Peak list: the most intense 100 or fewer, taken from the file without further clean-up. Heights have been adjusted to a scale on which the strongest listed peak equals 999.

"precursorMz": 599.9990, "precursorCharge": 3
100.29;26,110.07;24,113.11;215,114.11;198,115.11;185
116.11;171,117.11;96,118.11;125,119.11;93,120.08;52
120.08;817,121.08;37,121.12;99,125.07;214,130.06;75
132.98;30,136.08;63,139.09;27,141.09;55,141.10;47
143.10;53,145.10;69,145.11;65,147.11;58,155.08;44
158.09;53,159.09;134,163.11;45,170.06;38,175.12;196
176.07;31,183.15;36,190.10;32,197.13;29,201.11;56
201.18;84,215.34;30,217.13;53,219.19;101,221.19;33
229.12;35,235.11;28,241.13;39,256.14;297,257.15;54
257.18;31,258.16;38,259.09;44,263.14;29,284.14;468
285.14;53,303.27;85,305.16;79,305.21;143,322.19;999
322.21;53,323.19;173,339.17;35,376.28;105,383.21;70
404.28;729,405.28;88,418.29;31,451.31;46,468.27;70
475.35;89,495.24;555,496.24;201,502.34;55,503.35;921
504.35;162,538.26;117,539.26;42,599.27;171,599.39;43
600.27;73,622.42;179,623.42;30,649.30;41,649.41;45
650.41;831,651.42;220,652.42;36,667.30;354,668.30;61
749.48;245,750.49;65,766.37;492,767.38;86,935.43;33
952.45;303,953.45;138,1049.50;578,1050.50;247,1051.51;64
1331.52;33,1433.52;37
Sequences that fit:
1. (itraq8)-VVFVPWVETDFR (99%)
Elemental formula: C80[13C]7H128N19[15N]O21; Monoisotopic mass: 1796.9768 Da; Precursor error: -0.9 ppm; Matched intensity: 71%; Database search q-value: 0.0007; Precursor neutral mass: 1796.975 Da; Residues the ladder does not order: T9-D10
Annotated peaks: 113.11 reporter, 114.11 reporter, 115.11 reporter, 116.11 reporter, 117.11 reporter, 118.11 reporter, 119.11 reporter, 121.12 reporter, 158.09 y1-NH3, 159.09 W immonium, 175.12 y1, 197.13 internal VP, 229.12 internal VE, 256.14 internal PW-CO, 257.15 internal PW-CO isotope, 284.14 internal PW, 285.14 internal PW isotope, 305.16 y2-NH3, 305.21 intact tag, 322.19 y2, 323.19 y2 isotope, 376.28 a1, 383.21 internal VPW, 404.28 b1, 405.28 b1 isotope, 475.35 a2, 503.35 b2, 504.35 b2 isotope, 538.26 y4, 539.26 y4 isotope, 622.42 a3, 623.42 a3 isotope, 649.30 y5-H2O, 650.41 b3, 651.42 b3 isotope, 652.42 b3 2nd isotope, 667.30 y5, 668.30 y5 isotope, 749.48 b4, 750.49 b4 isotope, 766.37 y6, 767.38 y6 isotope, 952.45 y7, 953.45 y7 isotope, 1049.50 y8, 1050.50 y8 isotope, 1051.51 y8 2nd isotope

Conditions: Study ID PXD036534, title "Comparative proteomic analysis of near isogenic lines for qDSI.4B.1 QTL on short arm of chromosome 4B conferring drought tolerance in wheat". Source organism: Triticum aestivum. The sample: strain: near-isogenic line pair qDSI.4B.1-8; material: flag leaf; time: 7 days after anthesis; fraction: 8. The peptides result from digestion with trypsin. Acquisition instrument: Q Exactive HF.